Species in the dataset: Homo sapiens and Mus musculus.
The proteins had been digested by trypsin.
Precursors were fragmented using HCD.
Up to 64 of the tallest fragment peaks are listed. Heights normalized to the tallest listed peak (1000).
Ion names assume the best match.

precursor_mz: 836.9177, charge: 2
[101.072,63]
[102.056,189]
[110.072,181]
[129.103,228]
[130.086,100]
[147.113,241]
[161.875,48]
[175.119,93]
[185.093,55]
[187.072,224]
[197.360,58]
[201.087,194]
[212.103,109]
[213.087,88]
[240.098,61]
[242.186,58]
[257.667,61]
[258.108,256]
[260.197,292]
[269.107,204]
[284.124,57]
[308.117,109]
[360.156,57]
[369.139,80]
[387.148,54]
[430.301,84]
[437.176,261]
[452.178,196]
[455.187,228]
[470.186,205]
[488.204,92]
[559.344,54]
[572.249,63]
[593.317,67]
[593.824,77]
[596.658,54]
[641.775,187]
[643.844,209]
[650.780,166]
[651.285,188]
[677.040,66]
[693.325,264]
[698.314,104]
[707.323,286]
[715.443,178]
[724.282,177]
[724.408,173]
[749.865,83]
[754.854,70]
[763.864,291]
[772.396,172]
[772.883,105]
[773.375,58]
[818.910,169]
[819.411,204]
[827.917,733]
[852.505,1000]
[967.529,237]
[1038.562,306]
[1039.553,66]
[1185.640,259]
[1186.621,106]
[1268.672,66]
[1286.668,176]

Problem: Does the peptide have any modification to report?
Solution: None.

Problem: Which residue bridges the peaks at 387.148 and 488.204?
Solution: That is a gap of 101.056, so it matches threonine (T) (residue mass 101.048).

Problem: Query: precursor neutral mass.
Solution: 1671.821 Da, from (m/z − 1.00728) × 2.

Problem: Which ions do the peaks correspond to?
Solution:
- a1, 102.056
- imm(H), 110.072
- y1-H2O, 129.103
- y1-NH3, 130.086
- y1, 147.113
- b2, 187.072
- int(AE), 201.087
- b3-H2O, 240.098
- y2-H2O, 242.186
- b3, 258.108
- y2, 260.197
- b4-H2O, 369.139
- b4, 387.148
- y4, 430.301
- b5-H2O, 470.186
- b5, 488.204
- y5, 559.344
- y10++, 593.317
- y10++ iso1, 593.824
- b12-H2O++, 641.775
- y11++, 643.844
- b12++, 650.780
- b12++ iso1, 651.285
- b13-H2O++, 698.314
- b13++, 707.323
- y6, 715.443
- b14-H2O++, 754.854
- b14++, 763.864
- y14++, 772.396
- prec-H2O++, 827.917
- y7, 852.505
- y8, 967.529
- y9, 1038.562
- y10, 1185.640
- y11-H2O, 1268.672
- y11, 1286.668

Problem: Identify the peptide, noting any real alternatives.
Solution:
1) EGAETFADHREGILK (high, 99%)

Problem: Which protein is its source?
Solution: Talin-1 (Tln1, P26039, Mus musculus), residues 2007 to 2021.

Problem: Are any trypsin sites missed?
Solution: Cleavage was missed after R10, for a total of 1.

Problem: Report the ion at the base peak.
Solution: Identity of m/z 852.505: y7 - the last 7 residues (HREGILK), charge 1+.

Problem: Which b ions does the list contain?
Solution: b2, b3, b4, b5, b12, b13 and b14.